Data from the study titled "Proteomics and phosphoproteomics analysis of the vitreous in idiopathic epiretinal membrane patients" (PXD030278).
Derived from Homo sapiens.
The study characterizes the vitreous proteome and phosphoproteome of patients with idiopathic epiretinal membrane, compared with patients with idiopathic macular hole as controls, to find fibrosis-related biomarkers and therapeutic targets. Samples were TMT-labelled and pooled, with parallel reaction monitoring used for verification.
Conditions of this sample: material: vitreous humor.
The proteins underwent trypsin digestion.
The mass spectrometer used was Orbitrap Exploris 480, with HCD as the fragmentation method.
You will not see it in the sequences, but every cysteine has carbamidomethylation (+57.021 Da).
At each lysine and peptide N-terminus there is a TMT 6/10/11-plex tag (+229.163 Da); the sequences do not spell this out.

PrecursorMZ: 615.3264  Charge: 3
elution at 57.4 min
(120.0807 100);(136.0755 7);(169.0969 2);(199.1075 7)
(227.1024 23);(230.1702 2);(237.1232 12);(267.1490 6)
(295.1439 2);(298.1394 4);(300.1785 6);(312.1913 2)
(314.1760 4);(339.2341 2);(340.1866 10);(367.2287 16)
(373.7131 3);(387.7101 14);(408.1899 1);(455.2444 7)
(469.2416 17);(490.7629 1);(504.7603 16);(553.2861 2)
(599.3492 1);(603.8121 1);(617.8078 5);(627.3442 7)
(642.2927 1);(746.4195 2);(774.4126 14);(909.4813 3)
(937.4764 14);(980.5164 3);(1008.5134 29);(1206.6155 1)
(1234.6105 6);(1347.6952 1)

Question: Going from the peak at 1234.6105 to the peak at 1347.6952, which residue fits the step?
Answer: It works out to 113.0847, which fits leucine or isoleucine (L/I) (residue mass 113.0841).

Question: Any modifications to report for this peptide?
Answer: Nope.

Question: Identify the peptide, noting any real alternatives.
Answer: HPYFYAPELLFFA
Probability: 99%

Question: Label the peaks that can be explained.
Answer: y2 = 237.1232, b1 = 367.2287, b3 = 627.3442, b3^2 = 314.1760, b4 = 774.4126, b4^2 = 387.7101, b5 = 937.4764, b5^2 = 469.2416, b6 = 1008.5134, b6^2 = 504.7603, b7^2 = 553.2861, b8 = 1234.6105, b8^2 = 617.8078, b9 = 1347.6952, a1 = 339.2341, a3 = 599.3492, a4 = 746.4195, a5 = 909.4813, a6 = 980.5164, a8 = 1206.6155, internal AP = 169.0969, internal PE-CO = 199.1075, internal PE = 227.1024, internal FF-CO = 267.1490, internal FF = 295.1439, internal APE = 298.1394, internal PEL = 340.1866, internal PYF = 408.1899, internal PYFYA = 642.2927, immonium F = 120.0807, immonium Y = 136.0755, tag ion = 230.1702

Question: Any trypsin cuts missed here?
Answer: No missed sites.

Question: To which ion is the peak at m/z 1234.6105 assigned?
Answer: Assignment for m/z 1234.6105: b8, i.e. the first 8 residues (HPYFYAPE), charge 1+.

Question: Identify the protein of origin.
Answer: Albumin (ALB, P02768), residues 170 to 182.